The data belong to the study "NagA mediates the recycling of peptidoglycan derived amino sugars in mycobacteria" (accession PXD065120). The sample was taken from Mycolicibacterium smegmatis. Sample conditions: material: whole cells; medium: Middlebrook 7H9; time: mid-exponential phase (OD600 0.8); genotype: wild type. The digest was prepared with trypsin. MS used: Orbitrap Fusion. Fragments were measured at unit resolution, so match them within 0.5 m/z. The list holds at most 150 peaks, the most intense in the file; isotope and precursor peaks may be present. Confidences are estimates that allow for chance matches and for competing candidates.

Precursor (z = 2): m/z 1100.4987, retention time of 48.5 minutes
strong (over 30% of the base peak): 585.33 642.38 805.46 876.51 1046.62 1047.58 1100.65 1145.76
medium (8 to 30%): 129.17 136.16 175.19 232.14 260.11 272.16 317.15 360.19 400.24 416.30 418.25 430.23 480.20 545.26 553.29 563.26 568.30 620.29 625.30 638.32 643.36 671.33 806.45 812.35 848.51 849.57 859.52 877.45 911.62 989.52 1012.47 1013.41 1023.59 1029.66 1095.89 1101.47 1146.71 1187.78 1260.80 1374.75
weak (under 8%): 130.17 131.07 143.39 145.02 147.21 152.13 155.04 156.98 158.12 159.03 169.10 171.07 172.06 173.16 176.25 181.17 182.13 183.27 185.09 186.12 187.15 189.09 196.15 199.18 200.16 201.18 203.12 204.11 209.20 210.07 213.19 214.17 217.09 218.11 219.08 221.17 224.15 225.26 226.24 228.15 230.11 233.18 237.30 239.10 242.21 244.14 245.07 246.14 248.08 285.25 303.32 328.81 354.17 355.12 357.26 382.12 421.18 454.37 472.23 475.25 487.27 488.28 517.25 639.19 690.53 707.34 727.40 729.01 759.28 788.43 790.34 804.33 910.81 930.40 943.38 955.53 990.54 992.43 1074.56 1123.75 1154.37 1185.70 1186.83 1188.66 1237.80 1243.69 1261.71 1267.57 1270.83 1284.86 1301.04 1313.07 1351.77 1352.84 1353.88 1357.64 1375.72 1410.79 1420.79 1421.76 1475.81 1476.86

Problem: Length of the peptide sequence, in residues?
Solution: Peptide length = 22 residues.

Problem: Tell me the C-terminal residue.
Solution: R (arginine).

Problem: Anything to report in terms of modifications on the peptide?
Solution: No.

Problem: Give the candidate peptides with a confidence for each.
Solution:
#1 TGSGDYGSTNDVGIAYGPQGQR	99%

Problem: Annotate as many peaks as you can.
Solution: y8 876.51 | y10 1046.62 | y6 642.38 | y7 805.46 | y10 iso1 1047.58 | y11 1145.76 | y5 585.33 | y1 175.19 | b5-H2O 400.24 | y8 iso1 877.45 | y3 360.19 | b5 418.25 | y9 989.52 | y6 iso1 643.36 | b6-H2O 563.26 | b7-H2O 620.29 | y7 iso1 806.45 | y13 1374.75 | y11 iso1 1146.71 | immonium Y 136.16 | y12 1260.80 | y6-NH3 625.30 | a6 553.29 | y8-NH3 859.52 | b7 638.32 | y10-NH3 1029.66 | y5-NH3 568.30 | y7-NH3 788.43 | b3-H2O 228.15 | b8-H2O 707.34 | y9 iso1 990.54 | y4 488.28 | b3 246.14 | y12 iso1 1261.71 | y1-NH3 158.12 | y13 iso1 1375.72 | y12-NH3 1243.69 | y14 1475.81 | y14 iso1 1476.86

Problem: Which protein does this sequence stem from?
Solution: Beta-lactamase (MSMEG_2658, A0QVQ7), residues 235 to 256.

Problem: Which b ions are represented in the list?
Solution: b3, b5 and b7.

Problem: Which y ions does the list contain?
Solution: y1, y3, y4, y5, y6, y7, y8, y9, y10, y11, y12, y13 and y14.

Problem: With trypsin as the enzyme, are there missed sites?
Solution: Zero.